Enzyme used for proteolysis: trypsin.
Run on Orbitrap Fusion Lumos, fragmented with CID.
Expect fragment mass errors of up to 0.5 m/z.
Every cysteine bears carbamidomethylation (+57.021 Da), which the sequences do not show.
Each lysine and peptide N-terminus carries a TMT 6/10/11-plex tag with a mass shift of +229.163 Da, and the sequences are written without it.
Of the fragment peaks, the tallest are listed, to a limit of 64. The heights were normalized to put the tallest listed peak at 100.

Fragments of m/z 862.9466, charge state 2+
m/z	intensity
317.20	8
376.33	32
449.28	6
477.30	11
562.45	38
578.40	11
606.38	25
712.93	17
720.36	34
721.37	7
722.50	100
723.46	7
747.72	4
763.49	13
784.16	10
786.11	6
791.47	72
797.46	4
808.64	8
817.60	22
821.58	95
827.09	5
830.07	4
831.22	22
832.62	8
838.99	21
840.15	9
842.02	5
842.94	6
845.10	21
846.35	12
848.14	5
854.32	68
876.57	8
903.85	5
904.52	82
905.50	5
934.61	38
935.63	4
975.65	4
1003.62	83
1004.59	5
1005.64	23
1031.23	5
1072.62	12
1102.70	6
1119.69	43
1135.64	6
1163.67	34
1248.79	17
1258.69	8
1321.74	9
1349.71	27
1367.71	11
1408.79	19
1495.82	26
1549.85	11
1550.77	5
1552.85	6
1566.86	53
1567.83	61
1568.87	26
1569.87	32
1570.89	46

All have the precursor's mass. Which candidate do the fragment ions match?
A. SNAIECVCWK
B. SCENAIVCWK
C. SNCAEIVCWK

Choose B, SCENAIVCWK. Matches (b and y ions) = 10 for A, 18 for B and 12 for C.

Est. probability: 0.99
Fragment annotation: 317.20: b1, 376.33: y1, 449.28: a2, 477.30: b2, 562.45: y2, 578.40: a3, 606.38: b3, 720.36: b4, 721.37: b4+i, 722.50: y3, 723.46: y3+i, 763.49: a5, 791.47: b5, 821.58: y4, 854.32: precursor-H2O^2, 876.57: a6, 904.52: b6, 905.50: b6+i, 934.61: y5, 935.63: y5+i, 975.65: a7, 1003.62: b7, 1004.59: b7+i, 1005.64: y6, 1102.70: y7-NH3, 1119.69: y7, 1135.64: a8, 1163.67: b8, 1248.79: y8, 1321.74: a9, 1349.71: b9, 1408.79: y9